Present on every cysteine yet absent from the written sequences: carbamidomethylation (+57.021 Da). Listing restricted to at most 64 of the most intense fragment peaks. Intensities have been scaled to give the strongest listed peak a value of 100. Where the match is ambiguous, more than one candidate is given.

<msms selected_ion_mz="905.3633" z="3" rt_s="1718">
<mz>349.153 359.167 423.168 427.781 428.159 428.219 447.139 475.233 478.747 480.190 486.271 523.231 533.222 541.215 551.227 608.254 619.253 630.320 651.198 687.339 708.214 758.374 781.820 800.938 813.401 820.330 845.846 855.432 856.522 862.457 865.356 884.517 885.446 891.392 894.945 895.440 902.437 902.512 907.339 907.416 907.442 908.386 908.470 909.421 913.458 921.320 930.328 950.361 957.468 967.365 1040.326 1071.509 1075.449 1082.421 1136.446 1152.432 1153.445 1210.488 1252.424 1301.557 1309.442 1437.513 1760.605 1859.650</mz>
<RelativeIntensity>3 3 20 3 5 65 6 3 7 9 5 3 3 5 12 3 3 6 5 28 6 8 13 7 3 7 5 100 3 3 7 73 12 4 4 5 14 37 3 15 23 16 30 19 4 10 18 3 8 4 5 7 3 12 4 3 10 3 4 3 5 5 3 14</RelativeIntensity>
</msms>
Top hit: MYQGAGPDM(+15.99)GGAGGM(+15.99)DDDTPAGGSGGAGPK
ID confidence: 99%
Elemental formula: C107H164N32O45S3 | Precursor error: -0.4 ppm | Cleavages seen: 17 of 29 | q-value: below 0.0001 | Residues whose order the peaks leave open: M1-Y2, P7-D8, G11-A12, G13-M15, G23-S24, G25-K30
Peak labels: internal YQG = 349.153 | b3+ = 423.168 | y11++ = 428.219 | internal DDDT = 447.139 | y12++ = 478.747 | b4+ = 480.190 | y6+ = 486.271 | a5+ = 523.231 | b5-H2O+ = 533.222 | b5+ = 551.227 | b6+ = 608.254 | y8+ = 630.320 | y9+ = 687.339 | y10+ = 758.374 | y18++ = 781.820 | b8+ = 820.330 | y20++ = 845.846 | y11+ = 855.432 | y21-H2O++ = 865.356 | b9+ = 967.365 | y13+ = 1071.509 | y25++ = 1082.421 | b12+ = 1152.432 | y28++ = 1210.488 | y15+ = 1301.557 | b19+ = 1859.650

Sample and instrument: The sample under study is from Arabidopsis thaliana. The sample: extract: IgG bead affinity purification, in-gel tryptic digest. Cleaved with trypsin. Instrument of acquisition: maXis.